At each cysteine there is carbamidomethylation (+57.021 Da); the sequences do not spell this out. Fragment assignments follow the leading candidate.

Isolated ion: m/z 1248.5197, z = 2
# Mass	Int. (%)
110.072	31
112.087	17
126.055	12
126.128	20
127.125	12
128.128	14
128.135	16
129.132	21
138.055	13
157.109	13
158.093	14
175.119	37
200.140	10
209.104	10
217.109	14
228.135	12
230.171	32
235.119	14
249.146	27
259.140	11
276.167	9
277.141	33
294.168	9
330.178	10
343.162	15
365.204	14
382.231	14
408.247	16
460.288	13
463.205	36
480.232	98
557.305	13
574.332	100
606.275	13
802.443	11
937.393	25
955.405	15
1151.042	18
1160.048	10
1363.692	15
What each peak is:
* 175.119 = y1
* 276.167 = y2
* 460.288 = y4
* 574.332 = y5
* 802.443 = y7
* 1363.692 = y12
* 294.168 = b2
* 365.204 = b3
* 480.232 = b4
* 157.109 = y1-H2O
* 158.093 = y1-NH3
* 259.140 = y2-NH3
* 330.178 = y3-NH3
* 557.305 = y5-NH3
* 277.141 = b2-NH3
* 463.205 = b4-NH3
* 606.275 = b6-H3PO4
* 200.140 = internal NL-CO
* 209.104 = internal HA
* 228.135 = internal NL
* 343.162 = internal LDN
* 110.072 = immonium H
* 112.087 = immonium R-NH3
Putative peptide: RHADGS[Phospho]FS[Phospho]DEMSTILDNLATR 0.45; alternatively RHADGS[Phospho]FSDEMS[Phospho]TILDNLATR 0.20; alternatively RHADGSFS[Phospho]DEMS[Phospho]TILDNLATR 0.15; alternatively RHADGS[Phospho]FSDEMST[Phospho]ILDNLATR 0.10
From protein: Pro-glucagon (Gcg, P55095)
Protein positions: 145-165
Measured neutral mass: 2495.025 Da

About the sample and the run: The sample comes from Mus musculus.